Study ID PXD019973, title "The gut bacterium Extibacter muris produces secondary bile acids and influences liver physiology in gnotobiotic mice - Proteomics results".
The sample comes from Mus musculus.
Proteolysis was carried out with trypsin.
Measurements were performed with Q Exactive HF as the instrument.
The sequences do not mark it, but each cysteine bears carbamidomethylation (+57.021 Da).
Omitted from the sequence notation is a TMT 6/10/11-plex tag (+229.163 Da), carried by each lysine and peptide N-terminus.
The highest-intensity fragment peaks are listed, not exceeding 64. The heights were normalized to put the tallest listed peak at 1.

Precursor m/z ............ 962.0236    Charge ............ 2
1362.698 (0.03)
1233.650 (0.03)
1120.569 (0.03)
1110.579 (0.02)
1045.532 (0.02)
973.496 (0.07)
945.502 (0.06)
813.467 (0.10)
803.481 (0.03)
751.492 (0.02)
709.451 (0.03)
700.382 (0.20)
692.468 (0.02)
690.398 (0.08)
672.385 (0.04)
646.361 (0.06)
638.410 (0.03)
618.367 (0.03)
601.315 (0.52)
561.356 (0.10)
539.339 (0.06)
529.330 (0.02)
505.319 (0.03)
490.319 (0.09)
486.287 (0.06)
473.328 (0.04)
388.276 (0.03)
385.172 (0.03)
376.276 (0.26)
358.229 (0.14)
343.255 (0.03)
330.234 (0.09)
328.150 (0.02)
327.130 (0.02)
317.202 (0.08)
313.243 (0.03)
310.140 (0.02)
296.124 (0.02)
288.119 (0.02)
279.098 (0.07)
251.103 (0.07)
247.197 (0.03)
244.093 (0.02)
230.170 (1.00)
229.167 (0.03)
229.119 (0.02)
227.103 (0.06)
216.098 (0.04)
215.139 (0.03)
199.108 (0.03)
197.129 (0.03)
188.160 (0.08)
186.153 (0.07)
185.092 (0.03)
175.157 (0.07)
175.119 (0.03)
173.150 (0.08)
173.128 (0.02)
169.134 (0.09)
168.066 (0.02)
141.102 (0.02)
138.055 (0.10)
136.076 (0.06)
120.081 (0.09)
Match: QQDVLCFLEANK (confidence 0.99)
Monoisotopic mass: 1922.0337 Da | Mass error: -0.6 ppm | Matched intensity: 65% | From protein: Adapter Sh3bgrl (Sh3bgrl, Q9JJU8) | Position in protein: 20-31 | Taxon: Mus musculus | Residues whose order the peaks leave open: none
Interpreted peaks:
1362.698 (0.03) <b9+>
1233.650 (0.03) <b8+>
1120.569 (0.03) <b7+>
1110.579 (0.02) <y7+>
1045.532 (0.02) <?>
973.496 (0.07) <b6+>
945.502 (0.06) <a6+>
813.467 (0.10) <b5+>
803.481 (0.03) <y5+>
751.492 (0.02) <?>
709.451 (0.03) <?>
700.382 (0.20) <b4+>
692.468 (0.02) <?>
690.398 (0.08) <y4+>
672.385 (0.04) <y4-H2O+>
646.361 (0.06) <?>
638.410 (0.03) <?>
618.367 (0.03) <?>
601.315 (0.52) <b3+>
561.356 (0.10) <y3+>
539.339 (0.06) <?>
529.330 (0.02) <?>
505.319 (0.03) <?>
490.319 (0.09) <y2+>
486.287 (0.06) <b2+>
473.328 (0.04) <?>
388.276 (0.03) <?>
385.172 (0.03) <?>
376.276 (0.26) <y1+>
358.229 (0.14) <b1+>
343.255 (0.03) <?>
330.234 (0.09) <a1+>
328.150 (0.02) <?>
327.130 (0.02) <?>
317.202 (0.08) <?>
313.243 (0.03) <?>
310.140 (0.02) <?>
296.124 (0.02) <?>
288.119 (0.02) <?>
279.098 (0.07) <?>
251.103 (0.07) <?>
247.197 (0.03) <?>
244.093 (0.02) <int QD>
230.170 (1.00) <tag ion>
229.167 (0.03) <?>
229.119 (0.02) <?>
227.103 (0.06) <?>
216.098 (0.04) <int QD-CO>
215.139 (0.03) <?>
199.108 (0.03) <?>
197.129 (0.03) <?>
188.160 (0.08) <?>
186.153 (0.07) <?>
185.092 (0.03) <?>
175.157 (0.07) <?>
175.119 (0.03) <?>
173.150 (0.08) <?>
173.128 (0.02) <?>
169.134 (0.09) <?>
168.066 (0.02) <?>
141.102 (0.02) <?>
138.055 (0.10) <?>
136.076 (0.06) <?>
120.081 (0.09) <Imm-F>